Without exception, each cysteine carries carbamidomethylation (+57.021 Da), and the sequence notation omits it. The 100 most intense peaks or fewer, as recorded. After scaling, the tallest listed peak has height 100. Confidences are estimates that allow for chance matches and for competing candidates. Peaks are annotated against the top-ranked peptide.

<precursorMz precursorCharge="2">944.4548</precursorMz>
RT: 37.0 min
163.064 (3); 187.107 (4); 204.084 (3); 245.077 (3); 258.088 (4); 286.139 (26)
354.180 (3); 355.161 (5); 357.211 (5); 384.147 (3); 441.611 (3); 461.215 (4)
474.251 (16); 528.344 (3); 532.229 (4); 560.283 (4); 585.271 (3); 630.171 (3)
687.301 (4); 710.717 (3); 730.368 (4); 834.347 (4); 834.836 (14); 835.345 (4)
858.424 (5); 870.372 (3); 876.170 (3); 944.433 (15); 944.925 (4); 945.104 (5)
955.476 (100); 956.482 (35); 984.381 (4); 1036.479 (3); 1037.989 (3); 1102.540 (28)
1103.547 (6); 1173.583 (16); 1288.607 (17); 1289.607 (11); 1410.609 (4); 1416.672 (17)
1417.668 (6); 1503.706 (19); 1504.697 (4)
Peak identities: 187.11 = int(VS), 286.14 = b3, 474.25 = y4, 730.37 = y6, 858.42 = y8, 955.48 = y9, 956.48 = y9 13C, 1102.54 = y10, 1103.55 = y10 13C, 1173.58 = y11, 1288.61 = y12, 1289.61 = y12 13C, 1416.67 = y14, 1417.67 = y14 13C, 1503.71 = y15, 1504.70 = y15 13C
Leading candidate: VADVSGADAFPGAQQPAMR - near certain, 99%
Intensity explained: 72% | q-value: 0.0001 | Protein: Thioredoxin domain-containing protein (TGGT1_269950, S7V464) | Measured neutral mass: 1886.895 Da | Stretches of unproven order: V1-D3, G6-A7, G12-A13, P16-R19

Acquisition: The sample derives from Toxoplasma gondii GT1. RON4 immunoprecipitate run into SDS-PAGE gel, in-gel trypsin digestion, nanoLC (Easy nLC 1000, C18) on Q Exactive Plus Orbitrap. Cleaved with trypsin. The peptides were measured on Q Exactive Plus.